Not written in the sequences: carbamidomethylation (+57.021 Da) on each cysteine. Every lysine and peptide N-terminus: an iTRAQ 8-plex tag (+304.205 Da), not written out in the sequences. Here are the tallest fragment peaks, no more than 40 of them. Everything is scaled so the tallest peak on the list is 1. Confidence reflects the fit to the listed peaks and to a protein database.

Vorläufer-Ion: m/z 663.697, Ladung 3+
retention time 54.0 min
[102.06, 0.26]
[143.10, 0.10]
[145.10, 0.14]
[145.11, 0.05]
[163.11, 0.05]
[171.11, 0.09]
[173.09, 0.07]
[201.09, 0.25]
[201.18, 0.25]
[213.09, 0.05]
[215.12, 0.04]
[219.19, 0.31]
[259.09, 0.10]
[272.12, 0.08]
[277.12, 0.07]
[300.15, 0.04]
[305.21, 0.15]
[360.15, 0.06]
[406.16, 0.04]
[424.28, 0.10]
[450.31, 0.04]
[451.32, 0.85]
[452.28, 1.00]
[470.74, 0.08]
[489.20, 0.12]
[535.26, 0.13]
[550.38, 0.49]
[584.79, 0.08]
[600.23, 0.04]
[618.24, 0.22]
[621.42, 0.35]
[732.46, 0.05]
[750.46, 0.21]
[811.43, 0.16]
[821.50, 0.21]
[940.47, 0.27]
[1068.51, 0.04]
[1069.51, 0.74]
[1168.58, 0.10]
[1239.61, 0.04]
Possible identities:
  FPDFEEVAEAVK	99%
Modifications: only the fixed ones | Formula: C78[13C]14H141N19[15N]2O27 | Intensity explained: 82% | Cleavages seen: 9 of 11 | Precursor neutral mass: 1988.069 Da | Order not shown by the fragments: P2-F4
Ion assignments: 102.06 is immonium E; 171.11 is internal VA; 173.09 is internal AE-CO; 201.09 is internal AE; 213.09 is internal PD; 259.09 is internal EE; 272.12 is internal AEA; 277.12 is internal FE; 300.15 is internal EVA; 305.21 is cleaved tag; 360.15 is internal PDF; 406.16 is internal FEE; 424.28 is a(1); 451.32 is y(1); 452.28 is b(1); 489.20 is internal PDFE; 550.38 is y(2); 618.24 is internal PDFEE; 621.42 is y(3); 732.46 is y(4)-H2O; 750.46 is y(4); 811.43 is b(4); 821.50 is y(5); 940.47 is b(5); 1069.51 is b(6); 1168.58 is b(7); 1239.61 is b(8)

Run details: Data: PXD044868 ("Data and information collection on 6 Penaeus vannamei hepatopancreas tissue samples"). Source species: Penaeus vannamei. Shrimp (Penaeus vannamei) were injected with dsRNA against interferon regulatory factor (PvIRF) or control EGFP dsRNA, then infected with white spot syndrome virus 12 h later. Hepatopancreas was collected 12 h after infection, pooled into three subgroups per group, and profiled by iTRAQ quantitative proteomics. The sample: material: hepatopancreas; treatment: white spot syndrome virus infection; time: 12 h post infection. The digest was prepared with trypsin. MS instrument: Q Exactive HF.